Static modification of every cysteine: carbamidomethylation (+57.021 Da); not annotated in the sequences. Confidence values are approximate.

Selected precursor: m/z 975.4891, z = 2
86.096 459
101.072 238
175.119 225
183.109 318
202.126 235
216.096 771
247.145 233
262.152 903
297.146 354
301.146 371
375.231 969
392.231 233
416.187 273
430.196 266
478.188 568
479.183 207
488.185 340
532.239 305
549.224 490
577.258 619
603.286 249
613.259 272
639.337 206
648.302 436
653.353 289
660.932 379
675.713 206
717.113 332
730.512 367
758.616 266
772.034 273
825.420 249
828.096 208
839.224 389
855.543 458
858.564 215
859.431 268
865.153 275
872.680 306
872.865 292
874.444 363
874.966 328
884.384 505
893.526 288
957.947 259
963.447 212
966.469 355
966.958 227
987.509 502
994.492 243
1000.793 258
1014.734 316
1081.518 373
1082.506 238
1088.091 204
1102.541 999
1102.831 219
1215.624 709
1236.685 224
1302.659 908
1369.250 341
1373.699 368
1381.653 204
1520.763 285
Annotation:
| m/z | ion |
|---|---|
| 175.119 | y1 +R |
| 262.152 | y2 +S |
| 375.231 | y3 +L |
| 874.444 | y8 |
| 987.509 | y9 +L |
| 1102.541 | y10 +D |
| 1215.624 | y11 +L |
| 1302.659 | y12 +S |
| 1373.699 | y13 +A |
| 1520.763 | y14 +F |
| 430.196 | b4 |
| 577.258 | b5 +F |
| 648.302 | b6 +A |
| 963.447 | b9 +SLD |
| 859.431 | y16-H2O++ |
| 966.469 | precursor-H2O++ |
| 966.958 | precursor-NH3++ |
| 86.096 | imm. L/I |
Assignment: VDSQFASLDLNNDGVLSR, probability 0.99
Modifications: none
Theoretical neutral mass: 1948.9490 Da
Precursor mass error: +7.5 ppm
Intensity explained: 39%
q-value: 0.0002
Source protein: EF-hand domain-containing protein (L484_002674, W9RFZ5)
Order not fixed by the main ion series: V1-Q4, N11-V15

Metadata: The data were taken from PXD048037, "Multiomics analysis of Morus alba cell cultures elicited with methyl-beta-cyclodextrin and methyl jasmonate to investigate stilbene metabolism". The sample under study is from Morus alba. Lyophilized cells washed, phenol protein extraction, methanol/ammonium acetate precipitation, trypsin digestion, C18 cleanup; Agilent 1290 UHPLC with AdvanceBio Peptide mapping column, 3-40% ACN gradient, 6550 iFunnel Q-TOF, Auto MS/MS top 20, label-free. Experimental condition: material: suspension culture cells; extract: total protein, phenol extraction, tryptic digest. The proteins had been digested by trypsin. The spectra come from 6550 iFunnel Q-TOF LC/MS, and fragmentation was by CID.